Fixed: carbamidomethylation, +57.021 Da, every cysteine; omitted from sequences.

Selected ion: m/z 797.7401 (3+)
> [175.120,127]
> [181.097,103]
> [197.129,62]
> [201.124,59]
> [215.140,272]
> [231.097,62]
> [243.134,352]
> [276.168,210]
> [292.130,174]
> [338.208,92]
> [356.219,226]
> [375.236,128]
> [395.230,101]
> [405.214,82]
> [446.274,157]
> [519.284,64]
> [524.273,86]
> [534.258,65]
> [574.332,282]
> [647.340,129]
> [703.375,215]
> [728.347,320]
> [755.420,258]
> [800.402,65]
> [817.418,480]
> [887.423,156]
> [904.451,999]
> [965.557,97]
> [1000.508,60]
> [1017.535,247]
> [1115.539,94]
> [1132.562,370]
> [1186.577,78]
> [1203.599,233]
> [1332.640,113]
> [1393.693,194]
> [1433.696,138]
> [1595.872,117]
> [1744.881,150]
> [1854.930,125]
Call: ELIYQPTLTEADLSNEQAVTR [99%]
Chemical formula: C103H167N27O38 | Theoretical neutral mass: 2390.1965 Da | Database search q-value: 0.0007 | Neutral mass: 2390.198 Da
Peak assignments: 904.451: y8, 817.418: y7, 1132.562: y10, 243.134: b2, 574.332: y5, 215.140: a2, 1017.535: y9, 1203.599: y11, 356.219: b3, 703.375: y6, 276.168: y2, 292.130: int(YQ), 446.274: y4, 887.423: y8-17, 1744.881: y16, 1433.696: y13, 647.340: b5, 375.236: y3, 175.120: y1, 1854.930: y17-18, 1332.640: y12, 1115.539: y10-17, 338.208: b3-18, 405.214: int(IYQ), 1186.577: y11-17, 519.284: b4, 231.097: int(TE), 1000.508: y9-17, 201.124: int(LS)

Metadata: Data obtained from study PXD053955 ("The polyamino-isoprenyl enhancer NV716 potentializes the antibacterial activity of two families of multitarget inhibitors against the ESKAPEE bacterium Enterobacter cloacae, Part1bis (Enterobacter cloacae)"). Derived from Enterobacter cloacae. The study tests whether the membrane-permeabilizing enhancer NV716 lets oxadiazolone (OX) and cyclipostin/cyclophostin (CyC) inhibitors act on Enterobacter cloacae. It identifies their protein targets by click-chemistry activity-based protein profiling. Cultures were treated with alkyne probes iBPyneOX or CyC32yne plus NV716, or DMSO plus NV716 as the control. Biotin-clicked proteins were enriched on streptavidin and compared by label-free quantification. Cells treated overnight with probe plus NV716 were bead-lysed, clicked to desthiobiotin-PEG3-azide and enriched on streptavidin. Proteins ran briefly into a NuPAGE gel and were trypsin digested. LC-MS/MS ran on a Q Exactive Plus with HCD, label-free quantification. Sample details: strain: ATCC 23355; material: cell lysate; extract: streptavidin enrichment of click-labelled proteins. Proteins were proteolysed with trypsin. Data acquired on Q Exactive Plus. Note that fragments of known charge are reported as if singly charged.